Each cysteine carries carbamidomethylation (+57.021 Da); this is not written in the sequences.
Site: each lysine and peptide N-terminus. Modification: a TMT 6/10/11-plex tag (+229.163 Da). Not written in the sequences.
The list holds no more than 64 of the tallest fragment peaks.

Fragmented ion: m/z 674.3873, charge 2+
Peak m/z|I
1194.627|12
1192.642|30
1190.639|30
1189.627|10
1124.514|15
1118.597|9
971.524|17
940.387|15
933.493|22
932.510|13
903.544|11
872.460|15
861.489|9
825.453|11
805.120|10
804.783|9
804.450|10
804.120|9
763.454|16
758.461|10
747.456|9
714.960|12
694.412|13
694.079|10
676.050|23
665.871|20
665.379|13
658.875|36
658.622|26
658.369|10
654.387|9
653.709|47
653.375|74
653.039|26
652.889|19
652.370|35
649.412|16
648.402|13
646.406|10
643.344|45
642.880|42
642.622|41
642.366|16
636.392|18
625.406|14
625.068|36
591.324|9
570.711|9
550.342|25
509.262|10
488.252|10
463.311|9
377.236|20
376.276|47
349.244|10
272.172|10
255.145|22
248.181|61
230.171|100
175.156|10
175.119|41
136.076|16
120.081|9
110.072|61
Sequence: FVTAVNNTPR
Match probability: 90%
Formula: C57[13C]4H99N16[15N]O17
Calculated monoisotopic mass: 1346.7509 Da
Precursor error: +6.8 ppm
Cleavages seen: 7 of 9
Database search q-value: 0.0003
Species: Rattus norvegicus
Measured neutral mass: 1346.760 Da
Order taken from the database: T3-A4, N7-T8
Ions assigned: 120.081: immonium F | 175.119: y1 | 230.171: cleaved tag | 255.145: y2-NH3 | 272.172: y2 | 349.244: a1 | 377.236: b1 | 648.402: b4 | 665.379: prec-H2O++ | 665.871: prec-NH3++ | 747.456: b5 | 861.489: b6 | 872.460: y8 | 971.524: y9

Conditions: Organism of origin: Rattus norvegicus. Experimental condition: material: adenohypophysis; multiplexed conditions: negative control and GnRH (gonadorelin) treated. Proteolysis: trypsin. Instrument: Q Exactive HF; fragmentation: HCD.